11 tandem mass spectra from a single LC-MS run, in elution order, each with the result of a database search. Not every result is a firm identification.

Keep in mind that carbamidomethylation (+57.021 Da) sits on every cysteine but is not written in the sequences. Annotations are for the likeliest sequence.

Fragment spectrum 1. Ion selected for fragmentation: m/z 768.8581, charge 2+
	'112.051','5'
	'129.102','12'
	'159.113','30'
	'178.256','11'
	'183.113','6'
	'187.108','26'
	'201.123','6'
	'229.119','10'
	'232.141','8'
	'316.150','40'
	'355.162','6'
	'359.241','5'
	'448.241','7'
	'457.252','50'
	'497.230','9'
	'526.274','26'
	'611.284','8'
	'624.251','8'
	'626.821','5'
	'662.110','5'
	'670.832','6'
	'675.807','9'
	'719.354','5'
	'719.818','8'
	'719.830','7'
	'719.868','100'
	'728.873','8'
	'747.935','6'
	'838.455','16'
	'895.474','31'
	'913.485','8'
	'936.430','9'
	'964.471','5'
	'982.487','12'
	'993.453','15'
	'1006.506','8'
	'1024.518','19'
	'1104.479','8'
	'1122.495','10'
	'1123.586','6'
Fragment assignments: 719.868 [p-H3PO4^2+]; 457.252 [y4]; 316.150 [b3]; 895.474 [y9-H3PO4]; 159.113 [a2]; 187.108 [b2]; 526.274 [y5-H3PO4]; 1024.518 [y10-H3PO4]; 838.455 [y8-H3PO4]; 993.453 [y9]; 982.487 [b10-H3PO4]; 1122.495 [y10]; 229.119 [int VE]; 936.430 [y8]; 497.230 [y9^2+]; 675.807 [y12^2+]; 232.141 [y2]; 1104.479 [y10-H2O]; 611.284 [y11^2+]; 624.251 [y5]; 448.241 [y9-H3PO4^2+]; 1123.586 [y11-H3PO4]; 201.123 [int VE-CO]; 626.821 [y12-H3PO4^2+]
Candidate peptides:
1. SVEVEGPSKS[+79.9663]PQGR, near certain, 99%
Bond coverage: 8 of 13; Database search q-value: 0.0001

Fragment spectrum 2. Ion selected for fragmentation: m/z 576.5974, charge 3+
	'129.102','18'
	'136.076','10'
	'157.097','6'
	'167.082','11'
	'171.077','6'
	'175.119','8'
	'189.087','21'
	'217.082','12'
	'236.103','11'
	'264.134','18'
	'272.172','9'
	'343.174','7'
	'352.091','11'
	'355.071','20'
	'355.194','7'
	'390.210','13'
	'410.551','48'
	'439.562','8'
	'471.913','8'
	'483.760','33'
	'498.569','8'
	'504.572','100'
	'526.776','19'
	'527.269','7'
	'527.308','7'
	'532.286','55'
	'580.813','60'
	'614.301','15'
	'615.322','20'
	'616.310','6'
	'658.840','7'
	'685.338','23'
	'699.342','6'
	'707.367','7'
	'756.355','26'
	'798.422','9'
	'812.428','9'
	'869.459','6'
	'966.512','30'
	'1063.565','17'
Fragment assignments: 504.572 [y14^3+]; 580.813 [y11^2+]; 532.286 [y10^2+]; 483.760 [y9^2+]; 966.512 [y9]; 756.355 [y14^2+]; 685.338 [y6]; 189.087 [a2]; 615.322 [y12-H3PO4^2+]; 1063.565 [y10]; 614.301 [y5]; 390.210 [y3]; 217.082 [b2]; 352.091 [int PSS[+79.9663]]; 798.422 [y7]; 175.119 [y1]; 707.367 [y14-H3PO4^2+]; 343.174 [y6^2+]; 658.840 [y13-H3PO4^2+]; 527.269 [y4]; 869.459 [y8]
Candidate peptides:
1. SEPSS[+79.9663]PPPAIASHSQR, very likely, 95%
Bond coverage: 11 of 15

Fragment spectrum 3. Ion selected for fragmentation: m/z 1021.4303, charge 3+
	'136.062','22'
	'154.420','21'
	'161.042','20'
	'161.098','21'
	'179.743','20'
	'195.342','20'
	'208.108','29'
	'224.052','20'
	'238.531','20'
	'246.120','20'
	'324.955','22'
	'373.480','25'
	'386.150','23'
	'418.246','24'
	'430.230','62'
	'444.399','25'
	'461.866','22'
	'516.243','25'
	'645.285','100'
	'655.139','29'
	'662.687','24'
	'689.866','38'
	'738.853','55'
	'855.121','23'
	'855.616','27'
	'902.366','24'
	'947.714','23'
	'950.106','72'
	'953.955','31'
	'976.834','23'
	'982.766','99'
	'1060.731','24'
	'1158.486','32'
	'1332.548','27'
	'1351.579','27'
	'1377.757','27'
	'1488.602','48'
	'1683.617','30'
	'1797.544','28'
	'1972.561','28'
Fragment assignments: 645.285 [b5]; 430.230 [y4]; 738.853 [y13^2+]; 1488.602 [b13-H3PO4]; 689.866 [y13-H3PO4^2+]; 1158.486 [b9]; 1332.548 [b11]; 516.243 [b4]; 902.366 [b7]; 386.150 [int PCQ]
Candidate peptides:
1. TREEEPCQQSSSS[+79.9663]PPLVTDKES[+79.9663]PGEK, likely, 70%
2. TREEEPCQQSSSS[+79.9663]PPLVT[+79.9663]DKESPGEK, long shot, 5%
3. TREEEPCQQSSS[+79.9663]SPPLVTDKES[+79.9663]PGEK, long shot, 5%
Same sequence; the site is what is uncertain.

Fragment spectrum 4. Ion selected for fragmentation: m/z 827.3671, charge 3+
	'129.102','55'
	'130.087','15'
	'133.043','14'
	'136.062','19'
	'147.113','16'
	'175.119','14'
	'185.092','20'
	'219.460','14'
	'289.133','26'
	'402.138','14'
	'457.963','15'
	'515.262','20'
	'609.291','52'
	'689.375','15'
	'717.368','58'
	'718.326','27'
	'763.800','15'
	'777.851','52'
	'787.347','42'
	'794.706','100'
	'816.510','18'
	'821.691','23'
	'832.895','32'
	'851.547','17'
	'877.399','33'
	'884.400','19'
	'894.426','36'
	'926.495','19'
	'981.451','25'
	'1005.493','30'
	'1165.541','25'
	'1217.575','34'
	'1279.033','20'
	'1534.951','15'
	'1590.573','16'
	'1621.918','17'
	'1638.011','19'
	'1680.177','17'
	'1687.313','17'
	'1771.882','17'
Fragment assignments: 794.706 [p-H3PO4^3+]; 717.368 [b6]; 129.102 [y1-H2O]; 609.291 [b10^2+]; 787.347 [y7-H3PO4]; 1217.575 [b10]; 877.399 [b7]; 832.895 [b15-H3PO4^2+]; 1005.493 [b8]; 718.326 [y6]; 289.133 [int CK]; 981.451 [y9-H3PO4]; 1165.541 [y11-H3PO4]; 821.691 [p-NH3^3+]; 185.092 [int PS]; 884.400 [y8-H3PO4]; 147.113 [y1]; 130.087 [y1-NH3]; 689.375 [a6]; 133.043 [imm C(cam)]
Candidate peptides:
1. RNEAFVCKPDPSPPS[+79.9663]PSEEEK, very likely, 85%
Bond coverage: 6 of 20

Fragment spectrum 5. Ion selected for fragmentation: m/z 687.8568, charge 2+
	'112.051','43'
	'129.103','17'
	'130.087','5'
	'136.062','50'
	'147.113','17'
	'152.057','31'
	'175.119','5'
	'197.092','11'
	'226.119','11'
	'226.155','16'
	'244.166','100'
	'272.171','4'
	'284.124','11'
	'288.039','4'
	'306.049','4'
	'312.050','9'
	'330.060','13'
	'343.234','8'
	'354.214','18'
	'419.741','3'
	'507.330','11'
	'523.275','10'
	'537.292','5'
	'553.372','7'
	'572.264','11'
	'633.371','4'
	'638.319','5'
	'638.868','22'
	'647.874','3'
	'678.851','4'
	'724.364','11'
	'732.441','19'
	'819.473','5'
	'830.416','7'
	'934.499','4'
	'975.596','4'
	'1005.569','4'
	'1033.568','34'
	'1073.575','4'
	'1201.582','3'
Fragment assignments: 244.166 [y2]; 1033.568 [b10-H3PO4]; 638.868 [p-H3PO4^2+]; 354.214 [int PQK]; 147.113 [y1]; 129.103 [y1-H2O]; 226.155 [y2-H2O]; 197.092 [b2-H2O]; 724.364 [b7-H3PO4]; 284.124 [b3-H2O]; 226.119 [int PQ]; 343.234 [y3]; 553.372 [y5]; 638.319 [b6-NH3]; 130.087 [y1-NH3]; 537.292 [y9^2+]; 975.596 [y9-H3PO4]; 678.851 [p-H2O^2+]; 934.499 [b9-H3PO4]; 1073.575 [y9]
Candidate peptides:
1. [+42.0106]-ATSPQKS[+79.9663]PLVPK, very likely, 90%
Bond coverage: 5 of 11; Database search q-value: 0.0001

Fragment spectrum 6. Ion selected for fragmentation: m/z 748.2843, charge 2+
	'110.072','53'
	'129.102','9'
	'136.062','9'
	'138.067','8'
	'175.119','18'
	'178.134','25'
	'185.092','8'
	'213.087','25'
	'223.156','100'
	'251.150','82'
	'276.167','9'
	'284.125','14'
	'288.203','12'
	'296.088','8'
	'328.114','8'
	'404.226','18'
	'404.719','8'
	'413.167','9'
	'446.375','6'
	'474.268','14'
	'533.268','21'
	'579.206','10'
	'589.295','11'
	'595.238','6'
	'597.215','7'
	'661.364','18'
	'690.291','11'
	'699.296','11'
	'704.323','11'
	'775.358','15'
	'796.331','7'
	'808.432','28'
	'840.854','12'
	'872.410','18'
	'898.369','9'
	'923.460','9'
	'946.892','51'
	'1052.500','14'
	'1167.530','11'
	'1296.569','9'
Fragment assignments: 175.119 [y1]; 872.410 [y8]; 775.358 [y7]; 474.268 [y4]; 288.203 [y2]; 589.295 [y5]; 699.296 [p-H3PO4^2+]; 704.323 [y6]; 328.114 [b3]
Candidate peptides:
1. [-17.0265]-QSEES[+79.9663]PADDGELR, near certain, 99%
Bond coverage: 8 of 12; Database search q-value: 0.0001

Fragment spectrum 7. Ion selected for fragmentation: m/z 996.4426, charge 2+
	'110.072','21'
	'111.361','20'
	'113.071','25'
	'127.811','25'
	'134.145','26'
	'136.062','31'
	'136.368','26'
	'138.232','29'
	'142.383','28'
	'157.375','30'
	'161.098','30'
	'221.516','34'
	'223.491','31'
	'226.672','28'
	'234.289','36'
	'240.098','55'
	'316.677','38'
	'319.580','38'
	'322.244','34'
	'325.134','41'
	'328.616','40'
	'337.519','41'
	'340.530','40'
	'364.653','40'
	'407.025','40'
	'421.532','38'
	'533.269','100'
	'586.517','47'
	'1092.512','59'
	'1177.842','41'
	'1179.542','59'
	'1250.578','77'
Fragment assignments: 533.269 [y5]; 1250.578 [y13]; 1092.512 [y11]; 1179.542 [y12]
Candidate peptides:
1. TSSVS[+79.9663]SLASACTGGIPSSSR, long shot, 30%
2. TSS[+79.9663]VSSLASACTGGIPSSSR, long shot, 15%
3. T[+79.9663]SSVSSLASACTGGIPSSSR, long shot, 5%
4. TS[+79.9663]SVSSLASACTGGIPSSSR, long shot, 5%
Same sequence; the site is what is uncertain.

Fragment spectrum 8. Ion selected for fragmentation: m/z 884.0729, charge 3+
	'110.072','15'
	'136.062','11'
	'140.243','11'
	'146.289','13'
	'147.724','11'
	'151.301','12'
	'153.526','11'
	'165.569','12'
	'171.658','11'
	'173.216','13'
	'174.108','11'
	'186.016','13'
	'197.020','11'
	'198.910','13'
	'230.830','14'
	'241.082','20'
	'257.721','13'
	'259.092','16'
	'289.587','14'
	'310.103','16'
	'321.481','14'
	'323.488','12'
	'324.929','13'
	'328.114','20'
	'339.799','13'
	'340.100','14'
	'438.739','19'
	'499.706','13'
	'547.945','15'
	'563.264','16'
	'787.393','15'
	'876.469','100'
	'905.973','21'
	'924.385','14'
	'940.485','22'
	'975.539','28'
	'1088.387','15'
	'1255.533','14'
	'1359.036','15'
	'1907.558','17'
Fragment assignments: 876.469 [y8]; 975.539 [y9]; 940.485 [y17-H3PO4^2+]; 905.973 [y16^2+]; 328.114 [b3-H2O]; 438.739 [y8^2+]; 110.072 [imm H]
Candidate peptides:
1. ESEEPTS[+79.9663]PQSLCHLVPPALGHER, toss-up, 60%

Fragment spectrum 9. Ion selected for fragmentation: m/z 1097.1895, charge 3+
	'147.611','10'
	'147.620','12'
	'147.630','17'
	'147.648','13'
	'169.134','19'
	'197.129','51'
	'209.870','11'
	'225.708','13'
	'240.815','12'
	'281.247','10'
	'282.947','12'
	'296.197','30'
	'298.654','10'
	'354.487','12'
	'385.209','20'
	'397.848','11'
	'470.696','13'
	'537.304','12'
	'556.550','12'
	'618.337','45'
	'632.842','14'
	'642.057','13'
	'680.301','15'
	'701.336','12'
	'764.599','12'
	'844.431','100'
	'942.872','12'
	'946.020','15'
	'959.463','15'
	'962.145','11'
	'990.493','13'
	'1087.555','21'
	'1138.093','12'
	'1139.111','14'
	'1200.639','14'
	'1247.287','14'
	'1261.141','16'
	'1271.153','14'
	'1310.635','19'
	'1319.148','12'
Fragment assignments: 844.431 [y7]; 618.337 [y5]; 296.197 [int PVV]; 1087.555 [y9]; 385.209 [b4]; 959.463 [y8]; 1200.639 [y10]; 537.304 [b6-H2O]; 1319.148 [y23-H3PO4^2+]
Candidate peptides:
1. TSPVVAPTSEPS[+79.9663]S[+79.9663]PLHTQLLKDPEPAFQR, long shot, 25%
2. TSPVVAPTS[+79.9663]EPSS[+79.9663]PLHTQLLKDPEPAFQR, long shot, 15%
3. TSPVVAPTSEPSS[+79.9663]PLHT[+79.9663]QLLKDPEPAFQR, long shot, 10%
4. TSPVVAPTS[+79.9663]EPS[+79.9663]SPLHTQLLKDPEPAFQR, long shot, 5%
Same sequence; the site is what is uncertain.

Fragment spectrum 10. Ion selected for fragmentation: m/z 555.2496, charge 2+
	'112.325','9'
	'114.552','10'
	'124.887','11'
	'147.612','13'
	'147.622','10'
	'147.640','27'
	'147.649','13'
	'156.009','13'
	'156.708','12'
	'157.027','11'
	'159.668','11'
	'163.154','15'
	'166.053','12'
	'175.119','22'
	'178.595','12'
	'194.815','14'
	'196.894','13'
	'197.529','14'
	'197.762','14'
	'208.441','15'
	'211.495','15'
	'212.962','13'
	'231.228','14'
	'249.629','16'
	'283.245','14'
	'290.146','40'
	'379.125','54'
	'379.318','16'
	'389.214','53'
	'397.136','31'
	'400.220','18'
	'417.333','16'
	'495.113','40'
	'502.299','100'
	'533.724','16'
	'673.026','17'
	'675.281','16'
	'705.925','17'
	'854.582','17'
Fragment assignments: 502.299 [y4]; 389.214 [y3]; 290.146 [y2]; 495.113 [b4]; 397.136 [b4-H3PO4]; 175.119 [y1]; 400.220 [y7-H3PO4^2+]
Candidate peptides:
1. [-17.0265]-QTS[+79.9663]DILVDR, very likely, 90%
2. [-17.0265]-QT[+79.9663]SDILVDR, long shot, 5%
Same sequence; the site is what is uncertain.
Bond coverage: 5 of 8

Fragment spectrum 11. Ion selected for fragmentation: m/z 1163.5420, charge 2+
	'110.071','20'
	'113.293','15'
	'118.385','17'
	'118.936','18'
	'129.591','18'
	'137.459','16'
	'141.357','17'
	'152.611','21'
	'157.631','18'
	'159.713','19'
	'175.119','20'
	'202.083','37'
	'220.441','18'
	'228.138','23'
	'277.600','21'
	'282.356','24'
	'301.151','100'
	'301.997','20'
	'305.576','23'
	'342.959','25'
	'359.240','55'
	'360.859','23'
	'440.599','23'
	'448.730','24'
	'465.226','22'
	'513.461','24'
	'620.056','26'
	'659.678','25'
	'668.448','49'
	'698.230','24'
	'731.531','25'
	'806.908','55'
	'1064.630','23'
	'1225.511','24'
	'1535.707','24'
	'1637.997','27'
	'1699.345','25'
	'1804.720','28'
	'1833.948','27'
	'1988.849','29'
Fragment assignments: 301.151 [b3]; 806.908 [y15-H3PO4^2+]; 359.240 [y3]; 668.448 [y6]; 202.083 [b2]; 175.119 [y1]
Candidate peptides:
1. NSVLSDPGLDS[+79.9663]PQTS[+79.9663]PVILAR, likely, 80%

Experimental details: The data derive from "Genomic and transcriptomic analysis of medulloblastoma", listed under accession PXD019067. The sample analysed here came from Mus musculus. The sample: material: cerebellar neural progenitor cells (primary culture); extract: phosphopeptides. The protein sample was treated with trypsin for digestion. Spectra from LTQ Orbitrap Elite.